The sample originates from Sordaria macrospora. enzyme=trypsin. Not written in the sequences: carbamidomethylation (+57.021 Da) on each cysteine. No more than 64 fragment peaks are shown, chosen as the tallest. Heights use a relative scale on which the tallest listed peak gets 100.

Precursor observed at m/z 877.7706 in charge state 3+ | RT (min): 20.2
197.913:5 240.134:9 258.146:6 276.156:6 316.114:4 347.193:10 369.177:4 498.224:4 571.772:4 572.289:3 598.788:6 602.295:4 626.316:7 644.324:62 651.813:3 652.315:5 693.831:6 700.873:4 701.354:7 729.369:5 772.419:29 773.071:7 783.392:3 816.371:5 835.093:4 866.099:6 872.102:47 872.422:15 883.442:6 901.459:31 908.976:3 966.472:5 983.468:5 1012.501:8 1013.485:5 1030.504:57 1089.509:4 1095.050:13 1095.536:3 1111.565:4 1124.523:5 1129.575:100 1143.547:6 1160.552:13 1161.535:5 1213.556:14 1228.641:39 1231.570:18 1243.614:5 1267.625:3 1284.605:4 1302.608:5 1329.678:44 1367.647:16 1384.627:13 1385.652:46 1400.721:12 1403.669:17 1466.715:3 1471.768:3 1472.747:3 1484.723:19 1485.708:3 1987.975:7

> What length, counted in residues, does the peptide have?
The peptide has 25 residues.

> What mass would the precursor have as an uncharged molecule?
That works out to 2630.290 Da: (m/z − 1.00728) × 3.

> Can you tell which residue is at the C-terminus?
The residue is lysine (K).

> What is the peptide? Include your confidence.
EGEKKEDTTAAAATVVEEKPAEAEK
Confidence in the match: almost certain
Lower-ranked matches: -

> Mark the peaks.
258.15 y2-H2O
276.16 y2
316.11 b3
347.19 y3
369.18 PAEA internal
571.77 b11-H2O++
626.32 y6-H2O
644.32 y6
651.81 b13++
693.83 b14-NH3++
700.87 y13++
701.35 b6
772.42 y7
816.37 b7
872.10 prec-NH3+++
883.44 y8-H2O
901.46 y8
1012.50 y9-H2O
1013.49 y9-NH3
1030.50 y9
1089.51 b10
1111.57 y10-H2O
1129.58 y10
1160.55 b11
1213.56 b12-H2O
1228.64 y11
1231.57 b12
1284.61 b13-H2O
1302.61 b13
1329.68 y12
1385.65 b14-H2O
1400.72 y13
1403.67 b14
1471.77 y14
1484.72 b15-H2O
1485.71 b15-NH3
1987.98 b19

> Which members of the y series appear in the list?
y2, y3, y6, y7, y8, y9, y10, y11, y12, y13 and y14.

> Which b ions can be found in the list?
b3, b6, b7, b10, b11, b12, b13, b14 and b19.

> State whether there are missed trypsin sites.
The count is 2, after K4 and K5.

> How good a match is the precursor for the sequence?
theoretical_mz=877.7714; error=-0.9 ppm.